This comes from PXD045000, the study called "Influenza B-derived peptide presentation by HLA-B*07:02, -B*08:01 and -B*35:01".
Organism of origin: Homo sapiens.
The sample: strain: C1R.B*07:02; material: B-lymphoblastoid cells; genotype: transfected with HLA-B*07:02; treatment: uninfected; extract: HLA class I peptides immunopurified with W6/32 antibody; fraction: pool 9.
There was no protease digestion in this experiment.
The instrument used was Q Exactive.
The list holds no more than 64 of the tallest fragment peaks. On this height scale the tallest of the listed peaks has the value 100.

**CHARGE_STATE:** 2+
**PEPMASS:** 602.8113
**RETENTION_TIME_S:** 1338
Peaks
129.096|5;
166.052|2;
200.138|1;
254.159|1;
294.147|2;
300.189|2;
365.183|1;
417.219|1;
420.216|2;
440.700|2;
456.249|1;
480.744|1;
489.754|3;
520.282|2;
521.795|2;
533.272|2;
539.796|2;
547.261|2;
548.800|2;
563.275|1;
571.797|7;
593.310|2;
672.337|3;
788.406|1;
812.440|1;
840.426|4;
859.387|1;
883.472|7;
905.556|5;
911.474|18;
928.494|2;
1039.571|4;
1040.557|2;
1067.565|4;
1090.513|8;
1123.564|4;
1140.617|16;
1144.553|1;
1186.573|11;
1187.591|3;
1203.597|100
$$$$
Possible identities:
1. YPRPGTPAAKM[Oxidation] (99%)
Mods: oxidation on M11 | Chemical formula: C53H85N15O15S | Error: +0.8 ppm | Intensity explained: 20% | From protein: Threonylcarbamoyladenosine tRNA methylthiotransferase (CDKAL1, Q5VV42) | Precursor neutral mass: 1203.608 Da | Order taken from the database: Y1-R3, P4-T6, P7-A8
Ion assignments:
166.052: y1
294.147: y2
365.183: y3
417.219: b3
456.249: b9++
520.282: b10++
533.272: y5
672.337: b6
788.406: y8
812.440: a8
840.426: b8
883.472: a9
911.474: b9
1039.571: b10